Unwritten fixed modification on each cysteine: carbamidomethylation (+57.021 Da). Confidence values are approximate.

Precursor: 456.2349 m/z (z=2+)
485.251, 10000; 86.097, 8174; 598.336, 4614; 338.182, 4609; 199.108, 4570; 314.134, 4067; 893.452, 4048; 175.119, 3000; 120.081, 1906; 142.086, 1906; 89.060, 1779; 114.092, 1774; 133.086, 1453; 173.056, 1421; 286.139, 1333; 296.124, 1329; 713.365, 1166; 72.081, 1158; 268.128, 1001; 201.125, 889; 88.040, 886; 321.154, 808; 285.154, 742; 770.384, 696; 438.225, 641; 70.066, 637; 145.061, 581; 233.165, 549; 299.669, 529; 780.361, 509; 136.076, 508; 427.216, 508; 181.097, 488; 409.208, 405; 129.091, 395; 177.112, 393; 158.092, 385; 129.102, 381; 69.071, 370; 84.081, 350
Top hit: [Formyl]-LGDLFYR (prob. 90%)
Theoretical neutral mass: 910.4549 Da
Mass error: +0.4 ppm
Share of listed intensity explained: 78%
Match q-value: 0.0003
Neutral mass: 910.455 Da
Order not fixed by the main ion series: none
Identified fragments:
485.251,y(3)
86.097,L/I immonium
598.336,y(4)
338.182,y(2)
199.108,b(2)
314.134,b(3)
175.119,y(1)
120.081,F immonium
142.086,b(1)
114.092,a(1)
173.056,int(GD)
286.139,a(3)
296.124,b(3)-H2O
713.365,y(5)
88.040,D immonium
321.154,y(2)-NH3
770.384,y(6)
145.061,int(GD-CO)
299.669,y(4)++
136.076,Y immonium
427.216,b(4)
181.097,b(2)-H2O
409.208,b(4)-H2O
158.092,y(1)-NH3

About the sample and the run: Source species: Arabidopsis thaliana. Roots labeled with 150 µM biotin for 1 h; streptavidin bead enrichment of biotinylated proteins, SDS-PAGE in-gel trypsin digest, C18 StageTip cleanup; nanoLC-MS/MS on Q Exactive HF, DDA top10 HCD. Sample details: strain: Col-0; material: root; treatment: biotin 150 µM, 1 h; extract: streptavidin pull-down of biotinylated proteins. Digestion was done with trypsin. Mass spectrometer used: Q Exactive HF. Fragment m/z values are singly charged equivalents where a charge could be assigned, and as recorded otherwise.